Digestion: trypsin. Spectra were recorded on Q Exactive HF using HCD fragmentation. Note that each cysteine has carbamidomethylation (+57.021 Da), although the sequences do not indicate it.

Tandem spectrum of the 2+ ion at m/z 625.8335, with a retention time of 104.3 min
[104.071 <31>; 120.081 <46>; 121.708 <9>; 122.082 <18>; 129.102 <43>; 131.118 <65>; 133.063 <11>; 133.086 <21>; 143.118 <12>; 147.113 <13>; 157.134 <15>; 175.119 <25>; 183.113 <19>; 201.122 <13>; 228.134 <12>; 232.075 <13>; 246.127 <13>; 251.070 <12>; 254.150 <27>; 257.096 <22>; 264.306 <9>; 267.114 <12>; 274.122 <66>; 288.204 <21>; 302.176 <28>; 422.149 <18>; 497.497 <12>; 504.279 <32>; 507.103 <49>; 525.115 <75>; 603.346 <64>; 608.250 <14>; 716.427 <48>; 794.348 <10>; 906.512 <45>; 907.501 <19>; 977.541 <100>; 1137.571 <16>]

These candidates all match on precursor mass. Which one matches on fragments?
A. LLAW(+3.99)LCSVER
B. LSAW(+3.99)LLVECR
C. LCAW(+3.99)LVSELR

Option C, LCAW(+3.99)LVSELR.

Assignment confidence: high, 90%
Ions assigned: 977.541 -> y8 | 274.122 -> b2 | 603.346 -> y5 | 716.427 -> y6 | 906.512 -> y7 | 504.279 -> y4 | 302.176 -> y5++ | 175.119 -> y1 | 288.204 -> y2 | 422.149 -> internal CAW(+3.99) | 1137.571 -> y9 | 246.127 -> a2 | 232.075 -> internal CA